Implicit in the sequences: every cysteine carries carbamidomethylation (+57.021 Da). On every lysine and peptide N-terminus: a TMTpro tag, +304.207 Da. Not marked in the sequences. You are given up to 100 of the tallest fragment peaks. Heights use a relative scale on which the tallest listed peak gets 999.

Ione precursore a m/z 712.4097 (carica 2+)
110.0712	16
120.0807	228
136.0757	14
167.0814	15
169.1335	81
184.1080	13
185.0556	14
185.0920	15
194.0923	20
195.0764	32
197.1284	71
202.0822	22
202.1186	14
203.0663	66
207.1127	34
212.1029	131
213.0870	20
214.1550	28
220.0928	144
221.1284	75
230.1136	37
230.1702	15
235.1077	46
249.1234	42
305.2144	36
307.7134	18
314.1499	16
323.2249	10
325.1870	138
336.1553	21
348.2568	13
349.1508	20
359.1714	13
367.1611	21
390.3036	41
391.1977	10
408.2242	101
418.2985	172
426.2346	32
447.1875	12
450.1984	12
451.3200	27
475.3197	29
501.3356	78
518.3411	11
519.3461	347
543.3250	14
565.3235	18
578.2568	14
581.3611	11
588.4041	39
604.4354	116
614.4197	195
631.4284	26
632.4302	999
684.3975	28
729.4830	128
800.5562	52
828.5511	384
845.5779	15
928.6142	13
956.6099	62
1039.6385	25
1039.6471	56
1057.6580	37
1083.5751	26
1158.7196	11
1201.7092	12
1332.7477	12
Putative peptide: ITIPVQTFSN (99%)
Theoretical neutral mass: 1422.8043 Da
Mass error: +0.4 ppm
Backbone bonds with an ion: 8 of 9
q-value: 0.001
Source protein: Glial fibrillary acidic protein (Gfap, P47819)
Location: 375-384
Measured neutral mass: 1422.805 Da
Order taken from the database: S9-N10
Ions assigned:
| m/z | ion |
|---|---|
| 220.0928 | y2 |
| 367.1611 | y3 |
| 418.2985 | b1 |
| 519.3461 | b2 |
| 632.4302 | b3 |
| 729.4830 | b4 |
| 828.5511 | b5 |
| 956.6099 | b6 |
| 1057.6580 | b7 |
| 202.0822 | y2-H2O |
| 203.0663 | y2-NH3 |
| 349.1508 | y3-H2O |
| 450.1984 | y4-H2O |
| 578.2568 | y5-H2O |
| 501.3356 | b2-H2O |
| 614.4197 | b3-H2O |
| 1039.6471 | b7-H2O |
| 390.3036 | a1 |
| 604.4354 | a3 |
| 800.5562 | a5 |
| 928.6142 | a6 |
| 169.1335 | int PV-CO |
| 197.1284 | int PV |
| 202.1186 | int QT-CO |
| 207.1127 | int FS-CO |
| 212.1029 | int QT-H2O |
| 221.1284 | int TF-CO |
| 230.1136 | int QT |
| 235.1077 | int FS |
| 249.1234 | int TF |
| 325.1870 | int PVQ |
| 336.1553 | int TFS |
| 426.2346 | int PVQT |
| 120.0807 | imm. F |
| 305.2144 | whole tag |

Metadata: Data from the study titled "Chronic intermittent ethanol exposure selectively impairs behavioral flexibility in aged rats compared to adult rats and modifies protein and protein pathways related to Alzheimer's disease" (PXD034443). The sample analysed here came from Rattus norvegicus. Experimental condition: material: hippocampus; time: aged (70 weeks old at start); tmt mix: ethanol gavage and water gavage rats; fraction: 12. Peptides were produced with trypsin as the protease. The instrument used was Q Exactive HF.